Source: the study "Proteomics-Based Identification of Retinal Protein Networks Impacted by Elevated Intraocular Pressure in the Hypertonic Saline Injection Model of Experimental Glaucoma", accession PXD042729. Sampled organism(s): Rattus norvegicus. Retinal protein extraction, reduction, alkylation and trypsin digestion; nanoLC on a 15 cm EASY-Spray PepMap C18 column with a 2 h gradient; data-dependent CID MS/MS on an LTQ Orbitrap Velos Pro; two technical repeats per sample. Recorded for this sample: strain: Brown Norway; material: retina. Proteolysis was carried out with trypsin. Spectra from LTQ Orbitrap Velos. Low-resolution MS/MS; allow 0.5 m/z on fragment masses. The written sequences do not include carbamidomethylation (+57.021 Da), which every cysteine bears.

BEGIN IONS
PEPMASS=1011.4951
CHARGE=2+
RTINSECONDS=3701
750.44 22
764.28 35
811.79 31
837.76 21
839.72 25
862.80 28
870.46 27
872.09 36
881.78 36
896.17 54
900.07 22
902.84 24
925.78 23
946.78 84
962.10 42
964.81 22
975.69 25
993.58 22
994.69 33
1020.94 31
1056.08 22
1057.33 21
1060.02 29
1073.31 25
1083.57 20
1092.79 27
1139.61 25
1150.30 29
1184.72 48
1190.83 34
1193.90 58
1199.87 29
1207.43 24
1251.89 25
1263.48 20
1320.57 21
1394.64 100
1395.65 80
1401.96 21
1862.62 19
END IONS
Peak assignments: y9 (1184.72), y11 (1394.64), b10 (1139.61), y11 13C (1395.65)
Top hit: WLEAQPIGEDWFLDFR
Match confidence: uncertain
Close rivals: nothing close
Observed mass: 2020.976 Da